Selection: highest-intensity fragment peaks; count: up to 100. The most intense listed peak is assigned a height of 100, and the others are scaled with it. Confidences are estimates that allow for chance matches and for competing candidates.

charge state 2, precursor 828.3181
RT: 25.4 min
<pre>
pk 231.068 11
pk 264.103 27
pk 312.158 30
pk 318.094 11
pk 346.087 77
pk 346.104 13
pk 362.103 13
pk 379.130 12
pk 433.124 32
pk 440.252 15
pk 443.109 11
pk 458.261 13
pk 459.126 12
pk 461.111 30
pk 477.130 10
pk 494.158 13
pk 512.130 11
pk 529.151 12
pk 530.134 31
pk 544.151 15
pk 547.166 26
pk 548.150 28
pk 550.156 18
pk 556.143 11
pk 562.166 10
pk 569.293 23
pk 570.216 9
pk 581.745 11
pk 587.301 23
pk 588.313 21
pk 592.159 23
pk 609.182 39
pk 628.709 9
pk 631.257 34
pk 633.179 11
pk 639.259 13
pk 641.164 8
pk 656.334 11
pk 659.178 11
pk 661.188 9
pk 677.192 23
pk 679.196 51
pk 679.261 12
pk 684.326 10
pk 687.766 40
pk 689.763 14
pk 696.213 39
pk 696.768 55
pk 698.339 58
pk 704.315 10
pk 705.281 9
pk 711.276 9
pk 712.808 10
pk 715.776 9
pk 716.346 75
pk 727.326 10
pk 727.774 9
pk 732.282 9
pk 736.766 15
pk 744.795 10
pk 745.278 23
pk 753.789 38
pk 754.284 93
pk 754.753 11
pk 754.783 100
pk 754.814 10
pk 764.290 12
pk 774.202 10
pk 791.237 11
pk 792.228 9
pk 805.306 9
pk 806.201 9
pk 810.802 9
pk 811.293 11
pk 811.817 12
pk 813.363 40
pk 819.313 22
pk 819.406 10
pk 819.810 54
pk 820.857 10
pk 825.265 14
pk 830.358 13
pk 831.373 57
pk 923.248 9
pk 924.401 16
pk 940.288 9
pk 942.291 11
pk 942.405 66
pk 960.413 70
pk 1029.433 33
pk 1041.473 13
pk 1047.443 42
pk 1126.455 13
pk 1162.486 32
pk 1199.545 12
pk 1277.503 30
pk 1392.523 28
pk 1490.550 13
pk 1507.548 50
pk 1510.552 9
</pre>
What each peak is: {"264.103": "y2", "312.158": "b3-H2O", "318.094": "internal-SDD", "346.087": "internal-DDD", "362.103": "y3-NH3", "379.130": "y3", "440.252": "b4-H2O", "458.261": "b4", "477.130": "y4-NH3", "494.158": "y4", "569.293": "b5-H2O", "581.745": "b10(2+)", "587.301": "b5", "592.159": "y5-NH3", "609.182": "y5", "639.259": "b11(2+)", "679.196": "y6-NH3", "687.766": "b12-H2O(2+)", "696.213": "y6", "696.768": "b12(2+)", "698.339": "b6-H2O", "711.276": "y12-H2O(2+)", "716.346": "b6", "744.795": "b13-H2O(2+)", "745.278": "b13-NH3(2+)", "753.789": "b13(2+)", "754.783": "y13-H2O(2+)", "813.363": "b7-H2O", "819.313": "p-H2O(2+)", "819.810": "p-NH3(2+)", "825.265": "y7", "831.373": "b7", "923.248": "y8-NH3", "940.288": "y8", "942.405": "b8-H2O", "960.413": "b8", "1029.433": "b9-H2O", "1047.443": "b9", "1162.486": "b10", "1277.503": "b11", "1392.523": "b12"}
Leading candidate: ESLKEEDESDDDNM
P(correct): 0.99
Modified residues: none
Elemental formula: C63H98N16O34S
Error: +3.9 ppm
Share of listed intensity explained: 60%
Cleavages seen: 10 of 13
Species: Homo sapiens
Precursor neutral mass: 1654.622 Da
Stretches of unproven order: E1-K4

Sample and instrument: Species: Homo sapiens. Sample details: material: cerebral cortex; clinical group: Alzheimer disease; extract: sarkosyl-insoluble fraction. The proteins had been digested by trypsin. Mass spectrometer used: timsTOF Pro.